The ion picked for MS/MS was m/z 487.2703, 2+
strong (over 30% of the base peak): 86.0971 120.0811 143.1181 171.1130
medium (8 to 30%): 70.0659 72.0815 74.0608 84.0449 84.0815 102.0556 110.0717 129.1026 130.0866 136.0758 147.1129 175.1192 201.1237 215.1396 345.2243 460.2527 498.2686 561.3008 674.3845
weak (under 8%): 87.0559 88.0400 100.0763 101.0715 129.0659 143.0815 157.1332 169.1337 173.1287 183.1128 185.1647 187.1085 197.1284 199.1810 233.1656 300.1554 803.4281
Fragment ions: 175.12 is y1, 345.22 is y3, 460.25 is y4, 561.30 is y5, 674.38 is y6, 803.43 is y7, 171.11 is b2, 300.16 is b3, 143.12 is a2, 197.13 is LT-18 internal, 215.14 is LT internal, 74.06 is imm. T, 84.04 is imm. E-18, 86.10 is imm. L/I, 102.06 is imm. E
Match: GLELTN(deam)GIR (98%)
Modifications: deamidation on N6
Precursor mass error: +2.1 ppm
Intensity explained: 52%
Cleavages seen: 6 of 8
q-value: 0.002
Residues the ladder does not order: G1-L2, G7-I8

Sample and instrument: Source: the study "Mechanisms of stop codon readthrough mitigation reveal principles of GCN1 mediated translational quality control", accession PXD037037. The study's record names Caenorhabditis elegans and Homo sapiens. Enzyme: trypsin. The mass spectrometer used was Q Exactive HF, with HCD as the fragmentation method.